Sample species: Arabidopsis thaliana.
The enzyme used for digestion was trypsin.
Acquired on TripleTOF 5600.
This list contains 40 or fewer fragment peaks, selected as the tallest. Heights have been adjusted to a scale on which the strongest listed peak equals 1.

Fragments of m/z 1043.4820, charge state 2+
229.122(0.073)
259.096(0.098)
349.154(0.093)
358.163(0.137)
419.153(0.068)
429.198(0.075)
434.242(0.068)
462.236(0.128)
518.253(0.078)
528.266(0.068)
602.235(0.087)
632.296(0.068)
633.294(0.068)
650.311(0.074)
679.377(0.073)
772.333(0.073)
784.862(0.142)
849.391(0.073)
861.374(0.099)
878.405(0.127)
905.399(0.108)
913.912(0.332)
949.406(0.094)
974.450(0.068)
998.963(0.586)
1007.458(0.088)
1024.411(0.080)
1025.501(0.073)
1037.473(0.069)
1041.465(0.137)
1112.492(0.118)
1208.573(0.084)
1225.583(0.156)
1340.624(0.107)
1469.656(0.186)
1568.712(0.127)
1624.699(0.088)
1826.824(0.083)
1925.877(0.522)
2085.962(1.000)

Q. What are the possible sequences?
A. YANISTNNYALDEVEEVAA [0.99]

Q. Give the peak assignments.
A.
ion	m/z
b3	349.154
internal LDE	358.163
internal ALDE	429.198
a4	434.242
b4	462.236
y5	518.253
b6-H2O	632.296
b6-NH3	633.294
b6	650.311
y8	861.374
b8	878.405
y9	974.450
b9	1041.465
b10	1112.492
y11	1208.573
b11	1225.583
b12	1340.624
b13	1469.656
b14	1568.712
b16	1826.824
b17	1925.877
prec	2085.962

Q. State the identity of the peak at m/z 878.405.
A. m/z 878.405 is b8: the first 8 residues (YANISTNN), charge 1+.

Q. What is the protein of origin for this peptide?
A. Photosystem I reaction center subunit IV A, chloroplastic (PSAE1, Q9S831), residues 125 to 143; the same sequence is also encoded elsewhere (other genes: 3).

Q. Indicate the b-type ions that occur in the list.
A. b3, b4, b6, b8, b9, b10, b11, b12, b13, b14, b16 and b17.

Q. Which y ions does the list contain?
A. y5, y8, y9 and y11.